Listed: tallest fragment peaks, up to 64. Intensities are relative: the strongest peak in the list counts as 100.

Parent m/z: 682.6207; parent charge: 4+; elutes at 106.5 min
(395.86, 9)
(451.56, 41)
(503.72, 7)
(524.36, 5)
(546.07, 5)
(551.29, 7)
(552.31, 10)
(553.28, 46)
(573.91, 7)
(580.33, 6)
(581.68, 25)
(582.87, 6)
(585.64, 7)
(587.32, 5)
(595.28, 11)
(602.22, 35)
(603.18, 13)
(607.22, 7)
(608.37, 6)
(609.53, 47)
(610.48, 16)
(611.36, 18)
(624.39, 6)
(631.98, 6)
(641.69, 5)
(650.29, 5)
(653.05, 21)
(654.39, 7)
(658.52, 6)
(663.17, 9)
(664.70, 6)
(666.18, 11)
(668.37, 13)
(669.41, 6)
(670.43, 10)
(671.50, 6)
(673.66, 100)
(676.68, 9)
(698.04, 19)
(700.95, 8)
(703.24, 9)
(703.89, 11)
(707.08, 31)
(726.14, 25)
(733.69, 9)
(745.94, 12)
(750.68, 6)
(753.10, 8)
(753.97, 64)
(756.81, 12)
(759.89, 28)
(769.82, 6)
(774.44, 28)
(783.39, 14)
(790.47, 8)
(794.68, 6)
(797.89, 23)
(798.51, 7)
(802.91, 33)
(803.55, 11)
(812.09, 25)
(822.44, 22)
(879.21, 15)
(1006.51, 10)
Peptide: (tmtpro)-EIGWTDVGGWTGQGGSILGTK(tmtpro) (confidence 90%)
Modified residues: a TMTpro tag on the N-terminus and a TMTpro tag on K21
Elemental formula: C110[13C]14H193N27[15N]4O37
Theoretical neutral mass: 2726.4525 Da
Intensity explained: 26%
Bond coverage: 9 of 20
Protein: ATP-dependent 6-phosphofructokinase, platelet type (PFKP, Q01813)
Position in protein: 460-480
Taxon: Homo sapiens
Precursor neutral mass: 2726.454 Da
What each peak is: 451.56 = y1 | 552.31 = y2 | 609.53 = y3 | 610.48 = y3 isotope | 611.36 = y10(2+) | 703.24 = b10(2+) | 753.97 = b11(2+) | 783.39 = y13(2+) | 790.47 = b4 | 812.09 = y14(2+) | 1006.51 = b6

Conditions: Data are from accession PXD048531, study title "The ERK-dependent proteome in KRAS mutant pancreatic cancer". The origin of the sample is Homo sapiens. Recorded for this sample: material: cultured cells; health: pancreatic ductal adenocarcinoma (KRAS mutant); extract: total peptides (global proteome); multiplexed conditions: SCH772984 1 uM vs vehicle (DMSO), 1 h and 24 h; fraction: 16. Protein digestion was performed with trypsin. Fragment spectra were generated by CID and measured on Orbitrap Fusion Lumos. Fragment m/z values are accurate only to about 0.5.